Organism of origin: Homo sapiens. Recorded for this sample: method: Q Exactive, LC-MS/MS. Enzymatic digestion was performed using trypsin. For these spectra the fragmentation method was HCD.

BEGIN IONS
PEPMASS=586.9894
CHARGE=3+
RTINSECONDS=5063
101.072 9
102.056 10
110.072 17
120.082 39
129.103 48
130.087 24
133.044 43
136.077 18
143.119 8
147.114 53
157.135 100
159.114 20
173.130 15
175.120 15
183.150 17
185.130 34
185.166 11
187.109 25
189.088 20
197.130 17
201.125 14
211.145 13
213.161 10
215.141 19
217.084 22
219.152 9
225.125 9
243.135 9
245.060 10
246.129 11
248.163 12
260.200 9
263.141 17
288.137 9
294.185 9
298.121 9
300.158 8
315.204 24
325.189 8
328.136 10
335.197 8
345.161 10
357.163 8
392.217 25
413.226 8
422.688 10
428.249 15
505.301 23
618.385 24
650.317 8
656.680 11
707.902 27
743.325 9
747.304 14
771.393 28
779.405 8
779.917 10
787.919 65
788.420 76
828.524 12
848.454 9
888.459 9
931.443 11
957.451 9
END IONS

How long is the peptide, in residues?
It contains 16 residues.

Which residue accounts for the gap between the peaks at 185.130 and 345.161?
The interval measures 160.031 and matches cysteine (C) with carbamidomethylation, residue mass 160.031.

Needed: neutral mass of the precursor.
Neutral mass: 1757.946 Da; formula: (m/z − 1.00728) × 3.

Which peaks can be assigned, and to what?
imm E (102.056), y1-H2O (129.103), y1-NH3 (130.087), imm C(cam) (133.044), y1 (147.114), a2 (157.135), b2 (185.130), y2 (248.163), y3 (335.197), b3 (345.161), y4 (392.217), y5 (505.301), y6 (618.385), y13++ (707.902), y14-NH3++ (779.405), y14++ (787.919), y14++ M+1 (788.420), y8 (828.524), b8 (931.443)

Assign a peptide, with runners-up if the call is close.
ALC[Carbamidomethyl]ATRQ[Deamidated]EPLLIGSTK (99%)

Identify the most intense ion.
m/z 157.135 is identified as a2, representing the first 2 residues (AL), charge 1+, minus CO.

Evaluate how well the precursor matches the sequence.
Using the theoretical m/z of 586.9855, one obtains an error of +6.7 ppm.

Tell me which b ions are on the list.
b2, b3 and b8.